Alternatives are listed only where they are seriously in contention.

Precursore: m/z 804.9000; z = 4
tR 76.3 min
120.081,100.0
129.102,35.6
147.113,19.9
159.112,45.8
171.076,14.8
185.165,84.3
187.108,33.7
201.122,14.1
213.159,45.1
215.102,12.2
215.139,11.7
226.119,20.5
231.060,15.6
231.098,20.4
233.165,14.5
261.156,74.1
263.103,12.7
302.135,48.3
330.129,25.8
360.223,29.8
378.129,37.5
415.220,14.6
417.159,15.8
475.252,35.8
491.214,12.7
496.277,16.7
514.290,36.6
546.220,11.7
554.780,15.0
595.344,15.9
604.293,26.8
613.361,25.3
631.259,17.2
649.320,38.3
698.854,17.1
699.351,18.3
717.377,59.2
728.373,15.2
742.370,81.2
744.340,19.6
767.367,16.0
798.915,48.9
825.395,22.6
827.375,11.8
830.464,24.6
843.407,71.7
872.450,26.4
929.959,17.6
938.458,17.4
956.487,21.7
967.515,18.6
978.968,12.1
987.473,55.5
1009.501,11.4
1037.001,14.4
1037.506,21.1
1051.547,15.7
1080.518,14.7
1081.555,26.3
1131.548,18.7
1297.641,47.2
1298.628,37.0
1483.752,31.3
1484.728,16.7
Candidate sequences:
* VLTEAVDDITSVDDFLSVSENHILEDVNK (99%)
Formula: C139H222N34O53 | Calculated monoisotopic mass: 3215.5721 Da | Mass error: -0.4 ppm | Share of listed intensity explained: 88% | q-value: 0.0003 | Neutral mass: 3215.571 Da
Annotation:
120.081,100.0 immonium F
129.102,35.6 y1-H2O
147.113,19.9 y1
159.112,45.8 int. SV-CO
171.076,14.8 unassigned
185.165,84.3 a2
187.108,33.7 int. SV
201.122,14.1 int. LS
213.159,45.1 b2
215.102,12.2 int. VD
215.139,11.7 int. LT
226.119,20.5 unassigned
231.060,15.6 int. DD
231.098,20.4 int. TE
233.165,14.5 unassigned
261.156,74.1 y2
263.103,12.7 int. DF
302.135,48.3 int. TEA
330.129,25.8 int. VDD
360.223,29.8 y3
378.129,37.5 int. DDF
415.220,14.6 int. LTEA
417.159,15.8 int. SVDD
475.252,35.8 y4
491.214,12.7 int. DDFL
496.277,16.7 b5-H2O
514.290,36.6 b5
546.220,11.7 unassigned
554.780,15.0 unassigned
595.344,15.9 b6-H2O
604.293,26.8 y5
613.361,25.3 b6
631.259,17.2 unassigned
649.320,38.3 y11^2
698.854,17.1 y12^2
699.351,18.3 y12^2 iso1
717.377,59.2 y6
728.373,15.2 b7
742.370,81.2 y13^2
744.340,19.6 unassigned
767.367,16.0 unassigned
798.915,48.9 y14^2
825.395,22.6 b8-H2O
827.375,11.8 unassigned
830.464,24.6 y7
843.407,71.7 b8
872.450,26.4 y15^2
929.959,17.6 y16^2
938.458,17.4 unassigned
956.487,21.7 b9
967.515,18.6 y8
978.968,12.1 y17-NH3^2
987.473,55.5 y17^2
1009.501,11.4 unassigned
1037.001,14.4 y18^2
1037.506,21.1 y18^2 iso1
1051.547,15.7 unassigned
1080.518,14.7 y19^2
1081.555,26.3 y9
1131.548,18.7 unassigned
1297.641,47.2 y11
1298.628,37.0 b24-NH3^2
1483.752,31.3 y13
1484.728,16.7 unassigned

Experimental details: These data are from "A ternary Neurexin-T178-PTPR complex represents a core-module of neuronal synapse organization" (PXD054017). Species in the dataset: Mus musculus and Rattus norvegicus. The sample was digested using trypsin.